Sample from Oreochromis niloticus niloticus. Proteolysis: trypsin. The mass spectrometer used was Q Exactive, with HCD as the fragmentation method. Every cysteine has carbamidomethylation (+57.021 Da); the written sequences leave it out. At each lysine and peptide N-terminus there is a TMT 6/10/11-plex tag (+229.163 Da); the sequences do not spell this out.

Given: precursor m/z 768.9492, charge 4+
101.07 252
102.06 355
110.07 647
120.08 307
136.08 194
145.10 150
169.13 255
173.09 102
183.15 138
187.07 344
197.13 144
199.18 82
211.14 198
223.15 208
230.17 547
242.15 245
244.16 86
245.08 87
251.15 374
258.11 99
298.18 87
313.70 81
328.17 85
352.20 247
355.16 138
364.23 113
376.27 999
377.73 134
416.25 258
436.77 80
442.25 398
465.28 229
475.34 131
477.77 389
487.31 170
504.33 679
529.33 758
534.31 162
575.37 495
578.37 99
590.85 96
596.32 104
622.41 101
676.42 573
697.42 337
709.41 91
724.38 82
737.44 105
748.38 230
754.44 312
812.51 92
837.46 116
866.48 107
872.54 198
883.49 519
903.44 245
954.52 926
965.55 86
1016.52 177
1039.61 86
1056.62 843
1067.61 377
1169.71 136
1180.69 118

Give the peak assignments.
376.27 = y1+ +K, 504.33 = y2+ +Q, 575.37 = y3+ +A, 676.42 = y4+ +T, 872.54 = y6+ +PV, 436.77 = y6++, 1056.62 = y8+ +PS, 1169.71 = y9+ +L, 416.25 = b1+ +W, 529.33 = b2+ +L, 697.42 = b4+ +PA, 754.44 = b5+ +G, 883.49 = b6+ +E, 954.52 = b7+ +A, 1067.61 = b8+ +L, 1180.69 = b9+ +L, 487.31 = y2-NH3+, 244.16 = y2-NH3++, 1039.61 = a8+, 145.10 = internal-TA-CO, 169.13 = internal-PV-CO, 173.09 = internal-TA, 183.15 = internal-LP-CO, 187.07 = internal-GE, 197.13 = internal-PV, 211.14 = internal-LP, 223.15 = internal-IH-CO, 242.15 = internal-LQ, 251.15 = internal-IH, 258.11 = internal-AGE, 298.18 = internal-LPS, 352.20 = internal-TIH, 355.16 = internal-PAGE, 364.23 = internal-IHL, 465.28 = internal-ITIH, 101.07 = imm Q, 102.06 = imm E, 110.07 = imm H, 230.17 = intact tag

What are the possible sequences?
1. WLPAGEALLQMITIHLPSPVTAQK (prob. 0.99)
Likely interfering peptide: EPDFANLPLIVEDFVK (3+, m/z 768.77): 475.34 = y2+, 622.41 = y3+, 737.44 = y4+, 866.48 = y5+, 903.44 = b6+, 965.55 = y6+, 1016.52 = b7+